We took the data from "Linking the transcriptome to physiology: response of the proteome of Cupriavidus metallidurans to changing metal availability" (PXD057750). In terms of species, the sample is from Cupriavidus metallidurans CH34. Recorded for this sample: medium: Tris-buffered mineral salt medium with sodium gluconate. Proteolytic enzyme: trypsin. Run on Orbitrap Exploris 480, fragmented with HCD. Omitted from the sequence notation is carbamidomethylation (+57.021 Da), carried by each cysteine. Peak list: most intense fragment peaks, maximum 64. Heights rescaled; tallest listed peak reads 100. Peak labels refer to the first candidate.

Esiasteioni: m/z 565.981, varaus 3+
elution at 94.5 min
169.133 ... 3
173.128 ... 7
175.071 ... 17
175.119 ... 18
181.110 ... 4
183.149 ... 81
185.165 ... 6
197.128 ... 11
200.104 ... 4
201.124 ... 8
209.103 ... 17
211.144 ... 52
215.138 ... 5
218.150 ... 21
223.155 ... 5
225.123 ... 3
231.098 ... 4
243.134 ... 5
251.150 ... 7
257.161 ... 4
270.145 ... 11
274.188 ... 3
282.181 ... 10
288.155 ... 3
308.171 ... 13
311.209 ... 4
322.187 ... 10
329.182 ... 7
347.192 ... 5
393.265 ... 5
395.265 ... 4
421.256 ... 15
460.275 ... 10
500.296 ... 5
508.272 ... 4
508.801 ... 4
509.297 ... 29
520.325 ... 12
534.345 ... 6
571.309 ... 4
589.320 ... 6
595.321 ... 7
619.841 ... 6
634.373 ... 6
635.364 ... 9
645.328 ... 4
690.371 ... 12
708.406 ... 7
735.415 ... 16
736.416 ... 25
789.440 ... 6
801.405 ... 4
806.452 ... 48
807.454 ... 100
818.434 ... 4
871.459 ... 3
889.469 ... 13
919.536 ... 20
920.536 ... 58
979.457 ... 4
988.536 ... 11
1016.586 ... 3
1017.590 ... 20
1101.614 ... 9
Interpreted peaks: 218.150 is y2 +AK, 347.192 is y3 +E, 460.275 is y4 +L, 589.320 is y5 +Q(deam), 690.371 is y6 +T, 818.434 is y7 +Q, 889.469 is y8 +A, 988.536 is y9 +V, 1101.614 is y10 +L, 619.841 is y11++ +H, 175.071 is b2 +SS, 288.155 is b3 +L, 595.321 is b6 +VAH, 708.406 is b7 +L, 201.124 is y2-NH3, 329.182 is y3-H2O, 571.309 is y5-H2O, 801.405 is y7-NH3, 871.459 is y8-H2O, 270.145 is b3-H2O
Call: SSLVAHLVAQTQ(deam)LEAK (high)
Modifications: deamidation on Q12; Theoretical neutral mass: 1694.9203 Da; Intensity explained: 20%; Protein's organism: Cupriavidus metallidurans; Precursor neutral mass: 1694.921 Da; Residues the ladder does not order: V4-A5, A15-K16